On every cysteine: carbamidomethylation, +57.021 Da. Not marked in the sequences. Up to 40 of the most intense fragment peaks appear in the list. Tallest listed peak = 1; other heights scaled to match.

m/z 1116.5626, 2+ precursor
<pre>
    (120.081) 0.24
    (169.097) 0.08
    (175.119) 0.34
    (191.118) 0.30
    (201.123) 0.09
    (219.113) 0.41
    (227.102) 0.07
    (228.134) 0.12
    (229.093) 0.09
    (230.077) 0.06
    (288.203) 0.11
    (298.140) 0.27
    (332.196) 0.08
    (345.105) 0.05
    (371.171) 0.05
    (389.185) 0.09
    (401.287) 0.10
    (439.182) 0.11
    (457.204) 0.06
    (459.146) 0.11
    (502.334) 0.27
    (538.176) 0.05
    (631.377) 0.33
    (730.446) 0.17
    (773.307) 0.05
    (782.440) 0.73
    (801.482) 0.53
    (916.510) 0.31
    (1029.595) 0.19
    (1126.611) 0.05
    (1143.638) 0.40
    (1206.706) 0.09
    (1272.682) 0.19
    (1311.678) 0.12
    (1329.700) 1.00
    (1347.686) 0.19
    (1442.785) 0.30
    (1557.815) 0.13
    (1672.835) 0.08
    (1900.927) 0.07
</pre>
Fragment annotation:
ion	m/z
y12	1329.700
y7	801.482
b2	219.113
y10	1143.638
y1	175.119
y5	631.377
y8	916.510
a2	191.118
y13	1442.785
y4	502.334
imm(F)	120.081
y9	1029.595
y11	1272.682
y6	730.446
y14	1557.815
int LN	228.134
y2	288.203
int NNDD	459.146
y3	401.287
int NN	229.093
b3	332.196
y15	1672.835
y17	1900.927
int LNND	457.204
int ND	230.077
b7-NH3	773.307
y10-NH3	1126.611
int NDD	345.105
Proposed peptide: AFLNNDDLGENLDAVETLIR
ID confidence: very high
Alternative assignments: nothing close
Mods: none
Formula: C96H154N26O35
Calculated mass: 2231.1070 Da
Precursor error: +1.6 ppm
Bond coverage: 17 of 19
Precursor neutral mass: 2231.111 Da
Cleavage: one end was not made by the enzyme
Stretches of unproven order: A1-F2

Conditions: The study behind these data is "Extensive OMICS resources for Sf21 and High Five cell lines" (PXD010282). Species in the dataset: Spodoptera frugiperda and Trichoplusia ni. Conditions of this sample: strain: Sf21; material: cells; extract: tryptic peptides, high pH reversed-phase prefractionated; method: MaxQuant Andromeda peak list, HCD FTMS. enzyme=trypsin. Note that fragments of known charge are reported as if singly charged.